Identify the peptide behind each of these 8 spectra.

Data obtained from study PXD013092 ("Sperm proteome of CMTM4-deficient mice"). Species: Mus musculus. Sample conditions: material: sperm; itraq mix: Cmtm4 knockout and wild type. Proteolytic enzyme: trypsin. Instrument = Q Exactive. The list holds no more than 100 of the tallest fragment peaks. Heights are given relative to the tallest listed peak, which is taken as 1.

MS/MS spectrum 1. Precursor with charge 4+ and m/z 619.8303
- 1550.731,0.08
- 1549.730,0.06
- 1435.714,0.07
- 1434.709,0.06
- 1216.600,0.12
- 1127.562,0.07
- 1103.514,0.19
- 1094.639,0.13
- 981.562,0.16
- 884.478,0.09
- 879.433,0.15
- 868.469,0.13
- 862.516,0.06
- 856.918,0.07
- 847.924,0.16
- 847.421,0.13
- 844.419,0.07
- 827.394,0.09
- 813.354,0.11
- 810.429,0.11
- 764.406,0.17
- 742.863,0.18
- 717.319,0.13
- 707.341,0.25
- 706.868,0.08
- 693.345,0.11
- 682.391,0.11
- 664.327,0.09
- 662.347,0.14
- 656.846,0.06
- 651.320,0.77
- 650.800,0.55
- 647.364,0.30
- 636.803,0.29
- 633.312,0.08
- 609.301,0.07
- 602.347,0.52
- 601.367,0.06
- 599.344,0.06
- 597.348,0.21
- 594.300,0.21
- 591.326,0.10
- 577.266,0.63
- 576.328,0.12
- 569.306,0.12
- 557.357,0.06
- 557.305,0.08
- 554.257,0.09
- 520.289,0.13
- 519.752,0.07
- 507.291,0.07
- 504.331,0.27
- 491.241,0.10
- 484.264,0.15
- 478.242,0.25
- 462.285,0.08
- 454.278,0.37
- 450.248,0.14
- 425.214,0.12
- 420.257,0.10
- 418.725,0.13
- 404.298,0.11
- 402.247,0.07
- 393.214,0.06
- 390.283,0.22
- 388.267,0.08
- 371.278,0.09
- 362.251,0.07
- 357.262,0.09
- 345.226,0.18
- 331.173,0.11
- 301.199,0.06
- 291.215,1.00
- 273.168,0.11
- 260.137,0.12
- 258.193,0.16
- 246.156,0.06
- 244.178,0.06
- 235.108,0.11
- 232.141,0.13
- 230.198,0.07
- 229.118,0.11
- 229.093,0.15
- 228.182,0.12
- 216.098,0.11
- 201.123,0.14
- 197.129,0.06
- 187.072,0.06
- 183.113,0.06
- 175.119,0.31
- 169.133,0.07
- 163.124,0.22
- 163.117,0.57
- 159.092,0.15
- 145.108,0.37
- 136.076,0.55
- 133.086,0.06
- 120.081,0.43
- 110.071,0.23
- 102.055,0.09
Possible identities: {"[iTRAQ4plex]-QPNIISQLDPVNEHMLNTIR": "probable, 90%"}
Molecular formula: C104[13C]3H178N31[15N]O33S
Monoisotopic mass: 2475.3026 Da
Precursor error: -4.2 ppm
Matched intensity: 11%
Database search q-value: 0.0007
Measured neutral mass: 2475.292 Da
Identified fragments: 175.119 [y1+], 884.478 [y7+], 1127.562 [y9+], 662.347 [y11++], 273.168 [b1+], 484.264 [b3+], 597.348 [b4+], 102.055 [imm E], 110.071 [imm H], 145.108 [tag ion]

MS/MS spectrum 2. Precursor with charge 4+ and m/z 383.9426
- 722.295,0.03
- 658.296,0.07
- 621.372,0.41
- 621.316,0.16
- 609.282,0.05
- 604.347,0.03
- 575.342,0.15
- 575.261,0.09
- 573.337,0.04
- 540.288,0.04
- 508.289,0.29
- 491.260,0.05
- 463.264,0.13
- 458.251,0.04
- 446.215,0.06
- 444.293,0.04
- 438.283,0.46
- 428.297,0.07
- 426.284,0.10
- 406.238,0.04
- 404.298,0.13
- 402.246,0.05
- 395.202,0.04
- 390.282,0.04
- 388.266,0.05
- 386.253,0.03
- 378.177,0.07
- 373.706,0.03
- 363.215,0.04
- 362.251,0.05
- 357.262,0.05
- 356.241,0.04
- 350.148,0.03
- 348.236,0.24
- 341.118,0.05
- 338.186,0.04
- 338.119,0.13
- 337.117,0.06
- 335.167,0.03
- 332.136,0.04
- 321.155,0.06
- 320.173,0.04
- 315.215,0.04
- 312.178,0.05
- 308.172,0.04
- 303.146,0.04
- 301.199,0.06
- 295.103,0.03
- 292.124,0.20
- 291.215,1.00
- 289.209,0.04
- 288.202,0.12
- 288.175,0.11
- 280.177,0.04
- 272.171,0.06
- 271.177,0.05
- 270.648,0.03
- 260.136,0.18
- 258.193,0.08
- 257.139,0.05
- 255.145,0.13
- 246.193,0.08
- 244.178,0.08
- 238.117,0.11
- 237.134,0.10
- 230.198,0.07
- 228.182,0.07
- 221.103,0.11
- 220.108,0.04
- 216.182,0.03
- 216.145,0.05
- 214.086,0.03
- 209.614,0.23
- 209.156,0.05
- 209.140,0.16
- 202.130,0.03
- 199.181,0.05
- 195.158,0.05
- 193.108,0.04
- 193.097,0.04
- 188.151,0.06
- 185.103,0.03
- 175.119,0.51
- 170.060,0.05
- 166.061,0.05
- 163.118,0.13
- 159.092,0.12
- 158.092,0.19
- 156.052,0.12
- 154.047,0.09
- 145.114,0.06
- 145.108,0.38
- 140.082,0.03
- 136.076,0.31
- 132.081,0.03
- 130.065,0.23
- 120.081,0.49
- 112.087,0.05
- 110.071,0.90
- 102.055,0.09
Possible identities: {"[iTRAQ4plex]-DWEM[Oxidation]HVHFK[iTRAQ4plex]": "confident, 99%"}
Molecular formula: C65[13C]6H101N17[15N]2O17S
Monoisotopic mass: 1531.7486 Da
Precursor error: -4.7 ppm
Matched intensity: 37%
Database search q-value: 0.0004
Measured neutral mass: 1531.741 Da
Identified fragments: 291.215 [y1+], 438.283 [y2+], 575.342 [y3+], 288.175 [y3++], 406.238 [y5++], 320.173 [y6+++], 260.136 [b1+], 446.215 [b2+], 575.261 [b3+], 722.295 [b4+], 658.296 [b4-CH4SO+], 102.055 [imm E], 110.071 [imm H], 120.081 [imm F], 159.092 [imm W], 145.108 [tag ion]

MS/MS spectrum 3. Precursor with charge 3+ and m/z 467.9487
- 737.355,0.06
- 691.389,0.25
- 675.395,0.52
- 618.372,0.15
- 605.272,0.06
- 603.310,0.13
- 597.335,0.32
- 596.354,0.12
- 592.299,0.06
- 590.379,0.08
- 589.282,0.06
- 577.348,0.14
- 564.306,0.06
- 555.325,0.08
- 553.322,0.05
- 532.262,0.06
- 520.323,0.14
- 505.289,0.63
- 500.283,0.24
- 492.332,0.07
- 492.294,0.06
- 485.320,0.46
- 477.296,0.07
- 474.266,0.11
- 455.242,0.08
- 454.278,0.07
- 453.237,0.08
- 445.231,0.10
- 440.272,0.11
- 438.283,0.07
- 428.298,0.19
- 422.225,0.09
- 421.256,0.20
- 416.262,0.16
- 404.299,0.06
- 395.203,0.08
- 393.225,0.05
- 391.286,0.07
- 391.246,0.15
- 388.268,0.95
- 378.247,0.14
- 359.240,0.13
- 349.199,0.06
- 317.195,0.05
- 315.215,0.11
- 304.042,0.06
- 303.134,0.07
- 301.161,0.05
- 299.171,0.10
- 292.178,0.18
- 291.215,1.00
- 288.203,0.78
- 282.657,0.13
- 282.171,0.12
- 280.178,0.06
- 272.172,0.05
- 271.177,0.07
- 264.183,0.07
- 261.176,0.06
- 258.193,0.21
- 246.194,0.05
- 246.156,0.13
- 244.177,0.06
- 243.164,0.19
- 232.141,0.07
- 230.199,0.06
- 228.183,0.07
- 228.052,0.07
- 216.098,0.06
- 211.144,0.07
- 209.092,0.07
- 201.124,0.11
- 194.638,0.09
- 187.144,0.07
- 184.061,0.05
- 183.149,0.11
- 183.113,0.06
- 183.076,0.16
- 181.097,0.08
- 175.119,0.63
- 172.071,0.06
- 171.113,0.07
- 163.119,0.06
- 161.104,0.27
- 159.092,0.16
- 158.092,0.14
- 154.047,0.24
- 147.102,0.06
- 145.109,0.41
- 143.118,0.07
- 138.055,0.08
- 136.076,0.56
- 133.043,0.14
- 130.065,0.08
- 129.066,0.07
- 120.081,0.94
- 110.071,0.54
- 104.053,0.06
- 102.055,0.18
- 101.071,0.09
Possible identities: {"[iTRAQ4plex]-FVNLGIEPPK[iTRAQ4plex]": "confident, 99%"}
Molecular formula: C61[13C]6H108N14[15N]2O16
Monoisotopic mass: 1400.8271 Da
Precursor error: -2.0 ppm
Matched intensity: 41%
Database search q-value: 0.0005
Measured neutral mass: 1400.824 Da
Identified fragments: 291.215 [y1+], 388.268 [y2+], 194.638 [y2++], 485.320 [y3+], 243.164 [y3++], 292.178 [b1+], 391.246 [b2+], 505.289 [b3+], 618.372 [b4+], 675.395 [b5+], 596.354 [y4-H2O+], 597.335 [y4-NH3+], 299.171 [y4-NH3++], 440.272 [y7-H2O++], 264.183 [a1+], 477.296 [a3+], 590.379 [a4+], 102.055 [imm E], 120.081 [imm F], 145.109 [tag ion]

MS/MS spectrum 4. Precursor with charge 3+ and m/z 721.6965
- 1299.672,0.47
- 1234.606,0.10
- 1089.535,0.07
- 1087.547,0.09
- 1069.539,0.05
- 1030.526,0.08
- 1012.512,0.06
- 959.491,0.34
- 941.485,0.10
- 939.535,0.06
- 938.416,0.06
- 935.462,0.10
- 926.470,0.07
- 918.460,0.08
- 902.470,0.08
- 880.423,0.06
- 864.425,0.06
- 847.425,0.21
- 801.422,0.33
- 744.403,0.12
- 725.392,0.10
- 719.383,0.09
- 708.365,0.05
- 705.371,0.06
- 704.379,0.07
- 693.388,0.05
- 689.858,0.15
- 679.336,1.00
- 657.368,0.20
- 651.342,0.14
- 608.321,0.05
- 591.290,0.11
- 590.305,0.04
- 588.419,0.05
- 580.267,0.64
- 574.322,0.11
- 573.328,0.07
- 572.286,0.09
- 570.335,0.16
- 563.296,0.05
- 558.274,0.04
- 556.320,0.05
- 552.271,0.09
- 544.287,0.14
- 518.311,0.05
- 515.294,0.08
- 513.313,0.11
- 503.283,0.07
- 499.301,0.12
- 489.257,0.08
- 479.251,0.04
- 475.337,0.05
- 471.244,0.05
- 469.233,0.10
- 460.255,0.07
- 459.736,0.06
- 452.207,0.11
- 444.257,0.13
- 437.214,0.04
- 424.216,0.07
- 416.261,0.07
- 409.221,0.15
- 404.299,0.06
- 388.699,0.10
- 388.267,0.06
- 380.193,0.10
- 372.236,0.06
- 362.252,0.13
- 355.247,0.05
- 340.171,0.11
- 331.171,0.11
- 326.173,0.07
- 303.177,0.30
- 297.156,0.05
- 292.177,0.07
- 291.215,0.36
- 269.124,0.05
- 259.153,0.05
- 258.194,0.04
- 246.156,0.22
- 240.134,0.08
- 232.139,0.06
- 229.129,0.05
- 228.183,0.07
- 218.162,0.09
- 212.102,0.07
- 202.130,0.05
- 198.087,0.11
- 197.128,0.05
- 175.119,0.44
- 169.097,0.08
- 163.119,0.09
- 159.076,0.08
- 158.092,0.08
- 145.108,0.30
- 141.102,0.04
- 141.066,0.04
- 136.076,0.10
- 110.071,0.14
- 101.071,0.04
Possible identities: {"[iTRAQ4plex]-FC[Carbamidomethyl]QVPAAGTGAGTGSSGPGLAR": "confident, 99%"}
Molecular formula: C88[13C]3H147N28[15N]O30S
Monoisotopic mass: 2162.0660 Da
Precursor error: +0.8 ppm
Matched intensity: 50%
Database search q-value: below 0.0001
Measured neutral mass: 2162.068 Da
Identified fragments: 175.119 [y1+], 246.156 [y2+], 416.261 [y4+], 513.313 [y5+], 570.335 [y6+], 657.368 [y7+], 744.403 [y8+], 801.422 [y9+], 902.470 [y10+], 959.491 [y11+], 1030.526 [y12+], 1087.547 [y13+], 292.177 [b1+], 452.207 [b2+], 580.267 [b3+], 679.336 [b4+], 847.425 [b6+], 918.460 [b7+], 158.092 [y1-NH3+], 229.129 [y2-NH3+], 941.485 [y11-H2O+], 471.244 [y11-H2O++], 1012.512 [y12-H2O+], 1069.539 [y13-H2O+], 424.216 [a2+], 552.271 [a3+], 651.342 [a4+], 141.066 [int GT-H2O], 141.102 [int PA-CO], 159.076 [int GT], 169.097 [int PA], 197.128 [int VP], 212.102 [int GPG], 240.134 [int PAA], 297.156 [int PAAG], 101.071 [imm Q], 145.108 [tag ion]

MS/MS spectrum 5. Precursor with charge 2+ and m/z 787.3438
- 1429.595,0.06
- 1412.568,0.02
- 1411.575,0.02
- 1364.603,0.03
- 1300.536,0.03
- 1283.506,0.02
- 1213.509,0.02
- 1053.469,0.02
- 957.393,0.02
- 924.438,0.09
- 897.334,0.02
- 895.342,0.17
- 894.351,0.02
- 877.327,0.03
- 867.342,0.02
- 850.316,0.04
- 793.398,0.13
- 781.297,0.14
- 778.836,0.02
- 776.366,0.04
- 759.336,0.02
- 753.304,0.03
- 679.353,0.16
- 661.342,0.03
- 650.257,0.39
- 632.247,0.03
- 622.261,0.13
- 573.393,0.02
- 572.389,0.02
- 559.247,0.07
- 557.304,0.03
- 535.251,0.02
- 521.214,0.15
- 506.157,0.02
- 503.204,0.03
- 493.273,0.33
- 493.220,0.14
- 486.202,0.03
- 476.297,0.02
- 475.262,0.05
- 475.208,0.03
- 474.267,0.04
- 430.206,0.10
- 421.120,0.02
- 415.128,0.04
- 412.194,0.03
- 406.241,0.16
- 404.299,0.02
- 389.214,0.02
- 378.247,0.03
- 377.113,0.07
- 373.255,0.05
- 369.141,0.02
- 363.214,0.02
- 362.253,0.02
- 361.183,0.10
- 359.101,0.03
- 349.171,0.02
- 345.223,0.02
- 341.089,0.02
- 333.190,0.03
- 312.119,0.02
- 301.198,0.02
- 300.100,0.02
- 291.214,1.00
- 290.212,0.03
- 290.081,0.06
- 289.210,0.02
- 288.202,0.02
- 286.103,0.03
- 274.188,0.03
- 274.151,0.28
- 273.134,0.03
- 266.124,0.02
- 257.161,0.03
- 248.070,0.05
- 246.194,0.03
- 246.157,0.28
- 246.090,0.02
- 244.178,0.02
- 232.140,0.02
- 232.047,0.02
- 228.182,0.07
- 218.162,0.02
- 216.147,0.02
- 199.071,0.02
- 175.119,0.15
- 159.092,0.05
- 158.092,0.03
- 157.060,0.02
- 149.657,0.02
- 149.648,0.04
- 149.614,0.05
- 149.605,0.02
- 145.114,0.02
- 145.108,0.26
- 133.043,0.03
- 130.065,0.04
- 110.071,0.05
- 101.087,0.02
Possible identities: {"[iTRAQ4plex]-ESC[Carbamidomethyl]EMNWSDK[iTRAQ4plex]": "confident, 99%"}
Molecular formula: C59[13C]6H100N16[15N]2O23S2
Monoisotopic mass: 1572.6792 Da
Precursor error: -3.9 ppm
Matched intensity: 72%
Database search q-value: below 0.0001
Measured neutral mass: 1572.673 Da
Identified fragments: 291.214 [y1+], 406.241 [y2+], 493.273 [y3+], 679.353 [y4+], 793.398 [y5+], 924.438 [y6+], 1053.469 [y7+], 1213.509 [y8+], 1300.536 [y9+], 274.151 [b1+], 361.183 [b2+], 521.214 [b3+], 650.257 [b4+], 781.297 [b5+], 895.342 [b6+], 274.188 [y1-NH3+], 389.214 [y2-NH3+], 475.262 [y3-H2O+], 661.342 [y4-H2O+], 776.366 [y5-NH3+], 1283.506 [y9-NH3+], 503.204 [b3-H2O+], 632.247 [b4-H2O+], 877.327 [b6-H2O+], 246.157 [a1+], 333.190 [a2+], 493.220 [a3+], 622.261 [a4+], 753.304 [a5+], 867.342 [a6+], 778.836 [p-NH3++], 246.090 [int MN], 248.070 [int SC[Carbamidomethyl]], 290.081 [int C[Carbamidomethyl]E], 359.101 [int SC[Carbamidomethyl]E-H2O], 377.113 [int SC[Carbamidomethyl]E], 421.120 [int C[Carbamidomethyl]EM], 133.043 [imm C(cam)], 159.092 [imm W], 145.108 [tag ion]

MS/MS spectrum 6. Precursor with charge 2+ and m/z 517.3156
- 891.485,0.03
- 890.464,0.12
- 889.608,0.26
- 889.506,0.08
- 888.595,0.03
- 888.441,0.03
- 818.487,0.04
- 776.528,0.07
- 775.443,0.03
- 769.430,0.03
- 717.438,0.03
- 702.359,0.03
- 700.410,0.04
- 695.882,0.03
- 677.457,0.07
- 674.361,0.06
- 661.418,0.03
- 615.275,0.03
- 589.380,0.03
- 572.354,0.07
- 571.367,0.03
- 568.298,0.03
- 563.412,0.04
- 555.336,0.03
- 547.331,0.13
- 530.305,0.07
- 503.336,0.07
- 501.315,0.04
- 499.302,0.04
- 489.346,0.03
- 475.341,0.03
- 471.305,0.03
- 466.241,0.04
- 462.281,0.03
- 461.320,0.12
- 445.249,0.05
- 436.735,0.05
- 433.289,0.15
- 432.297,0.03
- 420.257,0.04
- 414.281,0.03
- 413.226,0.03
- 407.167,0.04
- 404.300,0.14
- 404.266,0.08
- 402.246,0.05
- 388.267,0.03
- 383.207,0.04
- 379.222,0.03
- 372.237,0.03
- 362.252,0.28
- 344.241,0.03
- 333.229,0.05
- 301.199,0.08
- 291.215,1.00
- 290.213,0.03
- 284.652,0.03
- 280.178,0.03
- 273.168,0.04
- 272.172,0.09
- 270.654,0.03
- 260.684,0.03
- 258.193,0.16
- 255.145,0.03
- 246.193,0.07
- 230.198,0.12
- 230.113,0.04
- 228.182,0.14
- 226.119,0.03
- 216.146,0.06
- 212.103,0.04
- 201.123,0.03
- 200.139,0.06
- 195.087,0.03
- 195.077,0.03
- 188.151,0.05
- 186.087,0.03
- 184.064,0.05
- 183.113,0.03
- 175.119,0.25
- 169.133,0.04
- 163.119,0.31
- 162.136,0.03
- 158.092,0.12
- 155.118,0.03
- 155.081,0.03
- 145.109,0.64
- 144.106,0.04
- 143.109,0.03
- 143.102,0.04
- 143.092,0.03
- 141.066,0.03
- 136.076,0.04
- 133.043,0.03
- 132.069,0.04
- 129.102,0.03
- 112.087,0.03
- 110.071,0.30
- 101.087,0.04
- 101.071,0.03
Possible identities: {"[iTRAQ4plex]-ATQQGLK[iTRAQ4plex]": "confident, 99%"}
Molecular formula: C39[13C]6H80N12[15N]2O13
Monoisotopic mass: 1032.6171 Da
Precursor error: -0.5 ppm
Matched intensity: 31%
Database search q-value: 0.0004
Measured neutral mass: 1032.617 Da
Identified fragments: 291.215 [y1+], 404.300 [y2+], 461.320 [y3+], 589.380 [y4+], 717.438 [y5+], 818.487 [y6+], 216.146 [b1+], 445.249 [b3+], 571.367 [y4-H2O+], 572.354 [y4-NH3+], 700.410 [y5-NH3+], 188.151 [a1+], 101.071 [imm Q], 145.109 [tag ion]

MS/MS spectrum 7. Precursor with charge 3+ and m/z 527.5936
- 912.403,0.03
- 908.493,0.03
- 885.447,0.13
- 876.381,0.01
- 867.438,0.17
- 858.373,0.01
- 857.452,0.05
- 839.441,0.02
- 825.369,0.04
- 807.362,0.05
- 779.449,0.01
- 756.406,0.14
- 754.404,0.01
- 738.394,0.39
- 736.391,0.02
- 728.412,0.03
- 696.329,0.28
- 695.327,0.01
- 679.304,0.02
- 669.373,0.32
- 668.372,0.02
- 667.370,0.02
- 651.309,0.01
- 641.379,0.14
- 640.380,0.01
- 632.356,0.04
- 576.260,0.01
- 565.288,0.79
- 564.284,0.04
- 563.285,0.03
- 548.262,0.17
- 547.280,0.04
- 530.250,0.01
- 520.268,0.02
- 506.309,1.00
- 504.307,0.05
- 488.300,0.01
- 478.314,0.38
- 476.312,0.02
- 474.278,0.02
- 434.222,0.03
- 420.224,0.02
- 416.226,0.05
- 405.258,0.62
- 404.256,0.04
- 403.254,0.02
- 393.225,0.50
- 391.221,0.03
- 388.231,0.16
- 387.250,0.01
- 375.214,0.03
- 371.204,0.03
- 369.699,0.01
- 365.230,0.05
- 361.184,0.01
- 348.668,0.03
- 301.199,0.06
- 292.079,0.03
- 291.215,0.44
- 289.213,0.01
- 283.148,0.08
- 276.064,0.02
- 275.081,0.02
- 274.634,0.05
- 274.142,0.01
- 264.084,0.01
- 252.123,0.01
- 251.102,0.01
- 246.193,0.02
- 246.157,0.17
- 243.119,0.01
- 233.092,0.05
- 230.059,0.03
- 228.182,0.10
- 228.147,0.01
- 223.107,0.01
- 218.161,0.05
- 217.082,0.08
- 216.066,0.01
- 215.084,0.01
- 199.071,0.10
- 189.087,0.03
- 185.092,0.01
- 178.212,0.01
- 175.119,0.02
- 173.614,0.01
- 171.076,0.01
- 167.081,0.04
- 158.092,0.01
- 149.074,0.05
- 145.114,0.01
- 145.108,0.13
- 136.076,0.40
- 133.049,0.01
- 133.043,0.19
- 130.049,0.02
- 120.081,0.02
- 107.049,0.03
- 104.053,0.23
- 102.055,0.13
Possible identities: {"[iTRAQ4plex]-TFLYSEMC[Carbamidomethyl]NK[iTRAQ4plex]": "confident, 99%"}
Molecular formula: C64[13C]6H109N15[15N]2O20S2
Monoisotopic mass: 1579.7618 Da
Precursor error: -1.8 ppm
Matched intensity: 86%
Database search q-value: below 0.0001
Measured neutral mass: 1579.759 Da
Identified fragments: 291.215 [y1+], 405.258 [y2+], 565.288 [y3+], 283.148 [y3++], 696.329 [y4+], 348.668 [y4++], 825.369 [y5+], 912.403 [y6+], 246.157 [b1+], 393.225 [b2+], 506.309 [b3+], 669.373 [b4+], 756.406 [b5+], 885.447 [b6+], 387.250 [y2-H2O+], 388.231 [y2-NH3+], 547.280 [y3-H2O+], 548.262 [y3-NH3+], 274.634 [y3-NH3++], 679.304 [y4-NH3+], 807.362 [y5-H2O+], 375.214 [b2-H2O+], 488.300 [b3-H2O+], 738.394 [b5-H2O+], 867.438 [b6-H2O+], 218.161 [a1+], 365.230 [a2+], 478.314 [a3+], 641.379 [a4+], 728.412 [a5+], 857.452 [a6+], 189.087 [int SE-CO], 199.071 [int SE-H2O], 217.082 [int SE], 223.107 [int YS-CO], 233.092 [int YS-H2O], 251.102 [int YS], 264.084 [int MC[Carbamidomethyl]-CO], 275.081 [int C[Carbamidomethyl]N], 292.079 [int MC[Carbamidomethyl]], 102.055 [imm E], 104.053 [imm M], 120.081 [imm F], 133.043 [imm C(cam)], 136.076 [imm Y], 145.108 [tag ion]

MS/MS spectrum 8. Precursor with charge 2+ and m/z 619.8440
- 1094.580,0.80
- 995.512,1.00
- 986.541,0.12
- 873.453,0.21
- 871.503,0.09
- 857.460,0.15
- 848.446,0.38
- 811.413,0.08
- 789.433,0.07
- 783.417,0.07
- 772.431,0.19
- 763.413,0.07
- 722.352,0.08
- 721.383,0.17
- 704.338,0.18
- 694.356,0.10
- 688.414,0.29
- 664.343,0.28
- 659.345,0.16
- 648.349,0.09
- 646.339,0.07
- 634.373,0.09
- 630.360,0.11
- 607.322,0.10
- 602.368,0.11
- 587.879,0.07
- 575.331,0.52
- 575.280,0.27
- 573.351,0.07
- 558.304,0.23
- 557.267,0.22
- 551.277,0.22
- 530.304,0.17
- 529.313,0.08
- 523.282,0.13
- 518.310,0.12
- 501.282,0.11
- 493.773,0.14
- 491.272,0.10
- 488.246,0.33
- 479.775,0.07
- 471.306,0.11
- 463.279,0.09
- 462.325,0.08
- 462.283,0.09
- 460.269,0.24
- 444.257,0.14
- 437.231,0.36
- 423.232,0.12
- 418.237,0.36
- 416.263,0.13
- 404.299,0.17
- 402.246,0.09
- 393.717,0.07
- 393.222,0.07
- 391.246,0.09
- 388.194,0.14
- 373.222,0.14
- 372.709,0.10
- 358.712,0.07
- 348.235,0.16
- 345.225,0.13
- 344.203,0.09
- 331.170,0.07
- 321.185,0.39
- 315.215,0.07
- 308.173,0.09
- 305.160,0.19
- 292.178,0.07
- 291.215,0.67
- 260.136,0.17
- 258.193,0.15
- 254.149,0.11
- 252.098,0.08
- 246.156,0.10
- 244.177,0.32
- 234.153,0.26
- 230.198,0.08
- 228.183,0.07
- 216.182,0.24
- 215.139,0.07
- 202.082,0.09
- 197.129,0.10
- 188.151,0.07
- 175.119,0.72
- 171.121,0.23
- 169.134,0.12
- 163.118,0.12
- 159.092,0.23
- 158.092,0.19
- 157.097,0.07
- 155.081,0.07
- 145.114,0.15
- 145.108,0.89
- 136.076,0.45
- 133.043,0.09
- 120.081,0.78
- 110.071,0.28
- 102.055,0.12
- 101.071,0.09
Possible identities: {"[iTRAQ4plex]-VFC[Carbamidomethyl]IGPVFR": "confident, 99%"}
Molecular formula: C56[13C]3H91N14[15N]O12S
Monoisotopic mass: 1237.6763 Da
Precursor error: -2.3 ppm
Matched intensity: 36%
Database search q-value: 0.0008
Measured neutral mass: 1237.673 Da
Identified fragments: 175.119 [y1+], 518.310 [y4+], 575.331 [y5+], 688.414 [y6+], 848.446 [y7+], 995.512 [y8+], 244.177 [b1+], 391.246 [b2+], 551.277 [b3+], 721.383 [b5+], 158.092 [y1-NH3+], 305.160 [y2-NH3+], 501.282 [y4-NH3+], 558.304 [y5-NH3+], 216.182 [a1+], 523.282 [a3+], 254.149 [int GPV], 120.081 [imm F], 133.043 [imm C(cam)], 145.108 [tag ion]